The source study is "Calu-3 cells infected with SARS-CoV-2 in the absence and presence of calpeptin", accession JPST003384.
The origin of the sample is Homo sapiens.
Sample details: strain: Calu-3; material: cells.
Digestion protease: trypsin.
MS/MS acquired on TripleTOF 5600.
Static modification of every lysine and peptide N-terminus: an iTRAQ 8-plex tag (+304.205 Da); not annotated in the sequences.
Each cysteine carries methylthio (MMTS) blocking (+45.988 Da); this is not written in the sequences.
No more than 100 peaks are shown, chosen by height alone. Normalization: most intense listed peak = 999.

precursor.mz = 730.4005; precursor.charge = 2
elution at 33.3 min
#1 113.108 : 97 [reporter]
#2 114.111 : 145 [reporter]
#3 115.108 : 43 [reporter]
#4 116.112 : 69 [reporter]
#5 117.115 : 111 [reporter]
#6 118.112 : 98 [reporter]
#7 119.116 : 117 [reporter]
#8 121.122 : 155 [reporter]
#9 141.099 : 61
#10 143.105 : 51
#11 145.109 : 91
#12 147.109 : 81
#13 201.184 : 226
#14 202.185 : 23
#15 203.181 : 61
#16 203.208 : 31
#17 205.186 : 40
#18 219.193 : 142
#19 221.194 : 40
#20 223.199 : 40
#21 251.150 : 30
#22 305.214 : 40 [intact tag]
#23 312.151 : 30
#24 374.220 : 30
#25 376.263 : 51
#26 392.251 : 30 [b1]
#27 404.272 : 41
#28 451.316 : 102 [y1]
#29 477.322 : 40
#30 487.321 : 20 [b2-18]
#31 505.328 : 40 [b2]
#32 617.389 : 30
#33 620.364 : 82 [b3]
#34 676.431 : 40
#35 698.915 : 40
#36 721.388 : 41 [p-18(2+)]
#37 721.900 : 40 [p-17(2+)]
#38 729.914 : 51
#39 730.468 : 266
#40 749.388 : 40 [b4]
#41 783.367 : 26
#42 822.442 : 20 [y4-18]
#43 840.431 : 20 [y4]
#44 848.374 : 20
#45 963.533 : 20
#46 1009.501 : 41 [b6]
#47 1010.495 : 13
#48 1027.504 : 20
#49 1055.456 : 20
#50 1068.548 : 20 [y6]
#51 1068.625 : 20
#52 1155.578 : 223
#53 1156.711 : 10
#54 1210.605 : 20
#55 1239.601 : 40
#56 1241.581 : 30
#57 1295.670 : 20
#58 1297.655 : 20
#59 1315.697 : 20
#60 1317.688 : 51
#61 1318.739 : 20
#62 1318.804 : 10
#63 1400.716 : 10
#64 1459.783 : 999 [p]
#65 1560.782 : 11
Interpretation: SLDEMEK (prob. 90%)
Molecular formula: C48[13C]14H106N14[15N]2O21S
Calculated monoisotopic mass: 1458.7850 Da
Precursor error: +1.0 ppm
Bond coverage: 5 of 6
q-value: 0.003
Protein: Splicing factor, proline- and glutamine-rich (SFPQ, P23246)
Position in protein: 496-502
Measured neutral mass: 1458.786 Da